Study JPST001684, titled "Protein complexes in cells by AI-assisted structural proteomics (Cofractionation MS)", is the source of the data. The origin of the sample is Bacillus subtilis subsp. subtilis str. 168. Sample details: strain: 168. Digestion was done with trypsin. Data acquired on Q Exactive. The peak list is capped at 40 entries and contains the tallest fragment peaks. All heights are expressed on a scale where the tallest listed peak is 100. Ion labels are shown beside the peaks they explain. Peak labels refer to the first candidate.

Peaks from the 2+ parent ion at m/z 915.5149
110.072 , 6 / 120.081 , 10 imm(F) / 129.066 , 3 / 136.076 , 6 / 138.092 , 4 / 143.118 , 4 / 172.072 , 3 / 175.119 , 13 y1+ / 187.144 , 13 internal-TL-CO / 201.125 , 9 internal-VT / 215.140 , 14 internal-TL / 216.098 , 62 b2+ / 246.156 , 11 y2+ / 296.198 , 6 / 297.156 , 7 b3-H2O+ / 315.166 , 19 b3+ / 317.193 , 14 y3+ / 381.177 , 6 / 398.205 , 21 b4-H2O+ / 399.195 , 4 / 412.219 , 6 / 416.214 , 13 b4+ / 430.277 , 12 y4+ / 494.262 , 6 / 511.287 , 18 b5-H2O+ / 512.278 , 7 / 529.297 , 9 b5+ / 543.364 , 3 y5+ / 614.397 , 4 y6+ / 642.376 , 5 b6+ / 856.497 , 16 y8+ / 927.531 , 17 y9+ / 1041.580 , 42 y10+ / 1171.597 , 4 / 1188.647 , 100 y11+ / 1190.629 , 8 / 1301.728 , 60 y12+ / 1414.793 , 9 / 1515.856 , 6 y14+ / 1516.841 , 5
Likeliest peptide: TNVTLIFNANQALLAAR
Assignment confidence: very strong, 99%
Mods: none | Error: -0.4 ppm | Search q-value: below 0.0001 | Source protein: Transaldolase (tal, P19669) | Protein's organism: Bacillus subtilis | Stretches of unproven order: T1-N2, N10-Q11